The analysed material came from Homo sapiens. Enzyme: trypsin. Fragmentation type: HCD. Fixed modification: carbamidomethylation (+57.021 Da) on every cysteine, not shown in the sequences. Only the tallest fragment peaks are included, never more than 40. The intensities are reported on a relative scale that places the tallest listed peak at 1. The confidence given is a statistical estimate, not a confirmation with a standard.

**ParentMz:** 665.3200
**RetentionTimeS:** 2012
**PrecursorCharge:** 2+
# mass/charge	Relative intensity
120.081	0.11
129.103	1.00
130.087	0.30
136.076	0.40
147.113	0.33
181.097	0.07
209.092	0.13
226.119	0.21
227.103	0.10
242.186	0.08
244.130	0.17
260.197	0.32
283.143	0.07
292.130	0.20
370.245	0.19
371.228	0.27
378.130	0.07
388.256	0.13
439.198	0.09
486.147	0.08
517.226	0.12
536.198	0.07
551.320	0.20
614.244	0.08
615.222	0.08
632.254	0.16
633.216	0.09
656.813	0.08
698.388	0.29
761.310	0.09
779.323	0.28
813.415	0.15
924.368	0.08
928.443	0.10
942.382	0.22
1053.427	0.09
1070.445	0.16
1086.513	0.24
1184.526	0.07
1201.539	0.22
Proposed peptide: KDGTDDFYQLK (99%)
Mods: none
Calculated mass: 1328.6248 Da
Error: +0.5 ppm
Bond coverage: 9 of 10
Taxon: Homo sapiens
Measured neutral mass: 1328.625 Da
Interpreted peaks:
120.081 → Imm-F
129.103 → y(1)-H2O
130.087 → y(1)-NH3
136.076 → Imm-Y
147.113 → y(1)
226.119 → b(2)-H2O
227.103 → b(2)-NH3
242.186 → y(2)-H2O
244.130 → b(2)
260.197 → y(2)
283.143 → b(3)-H2O
292.130 → internal-YQ
370.245 → y(3)-H2O
371.228 → y(3)-NH3
378.130 → internal-DDF
388.256 → y(3)
439.198 → internal-FYQ
517.226 → b(5)
551.320 → y(4)
614.244 → b(6)-H2O
615.222 → b(6)-NH3
632.254 → b(6)
656.813 → p-NH3^2+
698.388 → y(5)
761.310 → b(7)-H2O
779.323 → b(7)
813.415 → y(6)
924.368 → b(8)-H2O
928.443 → y(7)
942.382 → b(8)
1053.427 → b(9)-NH3
1070.445 → b(9)
1086.513 → y(9)
1201.539 → y(10)